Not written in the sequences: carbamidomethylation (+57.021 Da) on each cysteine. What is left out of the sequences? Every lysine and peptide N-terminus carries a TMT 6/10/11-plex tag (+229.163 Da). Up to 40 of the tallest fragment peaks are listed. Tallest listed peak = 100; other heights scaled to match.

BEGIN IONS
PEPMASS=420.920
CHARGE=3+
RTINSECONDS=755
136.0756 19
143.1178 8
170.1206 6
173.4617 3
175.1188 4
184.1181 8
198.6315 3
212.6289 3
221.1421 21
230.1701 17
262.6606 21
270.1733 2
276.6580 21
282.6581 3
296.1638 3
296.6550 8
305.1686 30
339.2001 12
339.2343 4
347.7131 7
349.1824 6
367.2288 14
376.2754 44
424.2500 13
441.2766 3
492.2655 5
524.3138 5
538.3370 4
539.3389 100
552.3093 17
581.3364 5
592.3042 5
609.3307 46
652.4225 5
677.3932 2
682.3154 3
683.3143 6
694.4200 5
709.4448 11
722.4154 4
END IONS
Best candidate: HGQGIYK (prob. 99%)
Molecular formula: C52[13C]8H95N13[15N]2O14
Calculated mass: 1259.7392 Da
Explained intensity: 77%
Backbone bonds with an ion: 6 of 6
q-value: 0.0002
Species: Homo sapiens
Measured neutral mass: 1259.738 Da
Annotated peaks:
  376.2754 y1
  539.3389 y2
  270.1733 y2^2
  652.4225 y3
  709.4448 y4
  367.2288 b1
  184.1181 b1^2
  424.2500 b2
  212.6289 b2^2
  552.3093 b3
  276.6580 b3^2
  609.3307 b4
  305.1686 b4^2
  722.4154 b5
  592.3042 b4-NH3
  296.1638 b4-H2O^2
  296.6550 b4-NH3^2
  339.2343 a1
  524.3138 a3
  581.3364 a4
  694.4200 a5
  136.0756 imm(Y)
  230.1701 whole tag

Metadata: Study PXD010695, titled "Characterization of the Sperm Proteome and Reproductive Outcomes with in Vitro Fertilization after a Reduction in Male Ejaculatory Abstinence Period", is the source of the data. organism=Homo sapiens. Sample conditions: material: sperm from semen; clinical group: normal. The proteins underwent trypsin digestion. Instrument used: Orbitrap Fusion. Fragmentation used: HCD.